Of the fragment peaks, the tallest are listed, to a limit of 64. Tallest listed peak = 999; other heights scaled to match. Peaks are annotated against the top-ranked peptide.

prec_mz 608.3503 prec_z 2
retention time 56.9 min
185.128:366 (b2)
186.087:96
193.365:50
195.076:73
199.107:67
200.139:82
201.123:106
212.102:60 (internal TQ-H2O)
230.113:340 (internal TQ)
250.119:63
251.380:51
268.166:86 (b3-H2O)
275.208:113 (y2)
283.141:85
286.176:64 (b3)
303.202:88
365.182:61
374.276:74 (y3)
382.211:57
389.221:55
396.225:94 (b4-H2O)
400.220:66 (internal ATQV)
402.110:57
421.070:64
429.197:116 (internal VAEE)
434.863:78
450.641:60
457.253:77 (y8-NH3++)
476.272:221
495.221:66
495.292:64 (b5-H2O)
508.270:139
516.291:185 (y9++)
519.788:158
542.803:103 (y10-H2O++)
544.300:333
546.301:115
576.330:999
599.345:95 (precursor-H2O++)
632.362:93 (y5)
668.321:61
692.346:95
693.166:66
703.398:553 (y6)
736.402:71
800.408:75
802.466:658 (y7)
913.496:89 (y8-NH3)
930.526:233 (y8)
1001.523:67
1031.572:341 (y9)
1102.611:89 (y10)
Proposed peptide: LATQVAEEVKK (99%)
Modifications: none | Elemental formula: C53H94N14O18 | Monoisotopic mass: 1214.6871 Da | Precursor mass error: -0.8 ppm | Explained intensity: 52% | Backbone bonds with an ion: 8 of 10 | Organism: Chlorobaculum tepidum | Order taken from the database: none

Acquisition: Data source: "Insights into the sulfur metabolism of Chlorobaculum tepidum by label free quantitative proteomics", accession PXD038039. Species: Chlorobaculum tepidum TLS. Recorded for this sample: material: whole cell lysate; time: 40 hours post incubation. Digestion was done with trypsin. The data were collected using HCD fragmentation.